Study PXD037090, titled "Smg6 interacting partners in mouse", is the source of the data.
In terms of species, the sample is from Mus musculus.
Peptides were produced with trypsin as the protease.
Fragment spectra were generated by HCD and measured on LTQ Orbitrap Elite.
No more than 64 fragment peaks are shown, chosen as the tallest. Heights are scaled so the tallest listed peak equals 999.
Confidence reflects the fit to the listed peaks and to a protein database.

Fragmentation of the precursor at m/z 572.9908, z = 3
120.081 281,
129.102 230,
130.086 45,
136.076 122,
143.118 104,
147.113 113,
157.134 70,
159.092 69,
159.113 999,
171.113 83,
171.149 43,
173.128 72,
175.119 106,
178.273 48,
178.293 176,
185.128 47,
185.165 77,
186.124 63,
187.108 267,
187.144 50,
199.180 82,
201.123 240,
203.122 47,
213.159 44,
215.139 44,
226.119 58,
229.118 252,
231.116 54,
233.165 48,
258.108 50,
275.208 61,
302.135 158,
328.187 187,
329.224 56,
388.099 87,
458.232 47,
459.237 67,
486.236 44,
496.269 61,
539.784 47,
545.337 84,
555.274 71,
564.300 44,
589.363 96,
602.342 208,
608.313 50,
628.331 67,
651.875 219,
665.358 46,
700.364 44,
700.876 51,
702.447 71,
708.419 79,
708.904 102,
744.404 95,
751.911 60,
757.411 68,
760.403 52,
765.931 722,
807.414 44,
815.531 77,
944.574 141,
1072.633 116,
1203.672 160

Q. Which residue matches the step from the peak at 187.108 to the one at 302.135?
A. Observed difference: 115.027. Matching residue: aspartate (D). Residue mass: 115.027.

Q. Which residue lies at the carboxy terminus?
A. Lysine (K).

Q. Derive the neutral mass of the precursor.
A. 1715.951 Da [(m/z − 1.00728) × 3].

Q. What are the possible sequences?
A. SVDLVMQELINTVKK
Reliability: almost certain, 99%
Competing matches: none close

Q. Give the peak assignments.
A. y1 at 147.113; y2 at 275.208; y5 at 589.363; y6 at 702.447; y7 at 815.531; y8 at 944.574; y9 at 1072.633; y10 at 1203.672; y10^2+ at 602.342; y11^2+ at 651.875; y12^2+ at 708.419; y13^2+ at 765.931; b2 at 187.108; b3 at 302.135; y1-H2O at 129.102; y1-NH3 at 130.086; y13-NH3^2+ at 757.411; b5-H2O at 496.269; a2 at 159.113; TV-CO internal at 173.128; LV-CO internal at 185.165; TV internal at 201.123; VM-CO internal at 203.122; LV internal at 213.159; DL internal at 229.118; VM internal at 231.116; QE internal at 258.108; VDL internal at 328.187